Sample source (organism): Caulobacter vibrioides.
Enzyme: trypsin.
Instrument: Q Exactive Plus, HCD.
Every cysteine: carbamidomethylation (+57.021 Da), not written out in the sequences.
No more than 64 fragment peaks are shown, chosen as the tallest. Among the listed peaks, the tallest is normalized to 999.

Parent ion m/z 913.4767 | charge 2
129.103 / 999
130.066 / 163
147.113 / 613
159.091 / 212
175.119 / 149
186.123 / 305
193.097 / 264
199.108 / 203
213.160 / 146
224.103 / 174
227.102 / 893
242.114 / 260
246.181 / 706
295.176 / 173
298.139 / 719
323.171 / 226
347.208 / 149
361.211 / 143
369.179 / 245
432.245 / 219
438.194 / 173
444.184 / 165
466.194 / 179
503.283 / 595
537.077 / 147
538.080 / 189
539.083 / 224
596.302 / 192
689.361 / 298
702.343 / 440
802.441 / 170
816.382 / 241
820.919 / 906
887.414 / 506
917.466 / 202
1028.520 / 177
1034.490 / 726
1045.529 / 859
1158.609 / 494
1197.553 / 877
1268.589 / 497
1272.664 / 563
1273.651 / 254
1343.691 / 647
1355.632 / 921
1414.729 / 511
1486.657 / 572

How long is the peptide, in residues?
Its length is 17 residues.

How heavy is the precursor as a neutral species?
1824.939 Da [(m/z − 1.00728) × 2].

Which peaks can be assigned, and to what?
147.113 -> y1 +K, 246.181 -> y2 +V, 361.211 -> y3 +D, 432.245 -> y4 +A, 503.283 -> y5 +A, 689.361 -> y6 +W, 802.441 -> y7 +L, 917.466 -> y8 +D, 1045.529 -> y9 +Q, 1158.609 -> y10 +I, 1272.664 -> y11 +N, 1343.691 -> y12 +A, 1414.729 -> y13 +A, 820.919 -> y15²⁺ +PE, 186.123 -> b2 +GK, 129.103 -> y1-H2O, 199.108 -> int(PE-CO), 227.102 -> int(PE), 298.139 -> int(PEA), 369.179 -> int(PEAA), 444.184 -> int(WAAD), 596.302 -> int(PEAANI), 159.091 -> imm W

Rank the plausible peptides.
GKPEAANIQDLWAADVK 0.99